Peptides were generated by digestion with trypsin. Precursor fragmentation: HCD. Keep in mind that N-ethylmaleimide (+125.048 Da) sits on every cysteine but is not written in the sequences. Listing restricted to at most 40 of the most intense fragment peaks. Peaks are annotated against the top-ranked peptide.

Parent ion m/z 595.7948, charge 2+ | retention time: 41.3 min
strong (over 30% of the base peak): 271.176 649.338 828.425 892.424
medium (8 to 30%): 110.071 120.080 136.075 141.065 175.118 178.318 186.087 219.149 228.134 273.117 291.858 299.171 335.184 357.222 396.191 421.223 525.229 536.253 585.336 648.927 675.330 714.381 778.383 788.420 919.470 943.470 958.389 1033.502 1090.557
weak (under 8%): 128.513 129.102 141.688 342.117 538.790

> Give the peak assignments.
175.118: y1, 421.223: y3, 536.253: y4, 649.338: y5, 778.383: y6, 892.424: y7, 186.087: b3, 299.171: b4, 357.222: y3-CH4SO, 585.336: y5-CH4SO, 714.381: y6-CH4SO, 828.425: y7-CH4SO, 396.191: b5-NH3, 525.229: b6-NH3, 271.176: a4, 228.134: internal IN

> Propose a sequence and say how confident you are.
GGAINELDVM(ox)R
Est. probability: 99%
Likely interfering peptide: TGNMLNDADIK/2 at m/z 596.29, with 273.117: b3, 675.330: y6, 788.420: y7, 1033.502: y9